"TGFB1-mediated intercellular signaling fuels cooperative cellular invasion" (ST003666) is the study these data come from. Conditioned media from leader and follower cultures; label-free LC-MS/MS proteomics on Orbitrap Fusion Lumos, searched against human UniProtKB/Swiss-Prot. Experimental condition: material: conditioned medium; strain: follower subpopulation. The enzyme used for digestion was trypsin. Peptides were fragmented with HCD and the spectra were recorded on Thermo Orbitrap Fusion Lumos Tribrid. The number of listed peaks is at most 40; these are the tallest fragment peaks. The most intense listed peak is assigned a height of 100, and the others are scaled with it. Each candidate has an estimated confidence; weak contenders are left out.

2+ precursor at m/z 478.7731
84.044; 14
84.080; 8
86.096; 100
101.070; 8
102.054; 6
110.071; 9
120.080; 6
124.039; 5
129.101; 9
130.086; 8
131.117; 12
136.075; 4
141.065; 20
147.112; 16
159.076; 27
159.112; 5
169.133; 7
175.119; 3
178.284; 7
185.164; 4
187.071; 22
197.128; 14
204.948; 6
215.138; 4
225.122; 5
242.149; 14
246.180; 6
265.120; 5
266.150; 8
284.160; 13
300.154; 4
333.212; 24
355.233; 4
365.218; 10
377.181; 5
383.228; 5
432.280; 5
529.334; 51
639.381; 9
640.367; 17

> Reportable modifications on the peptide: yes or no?
No modifications to list.

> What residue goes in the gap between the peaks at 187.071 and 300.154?
A difference of 113.083 is observed; it matches leucine or isoleucine (L/I), residue mass 113.084.

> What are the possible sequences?
1. GEIQPVSVK, probability 99%

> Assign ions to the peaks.
86.096 (L/I immonium); 529.334 (y5); 159.076 (a2); 333.212 (y3); 187.071 (b2); 640.367 (y6-NH3); 147.112 (y1); 242.149 (IQ internal); 84.044 (E-H2O immonium); 197.128 (PV internal); 284.160 (PVS internal); 639.381 (y6-H2O); 129.101 (y1-H2O); 101.070 (Q immonium); 130.086 (y1-NH3); 266.150 (PVS-H2O internal); 84.080 (K-NH3 immonium); 169.133 (PV-CO internal); 102.054 (E immonium); 246.180 (y2); 432.280 (y4); 383.228 (PVSV internal); 300.154 (b3)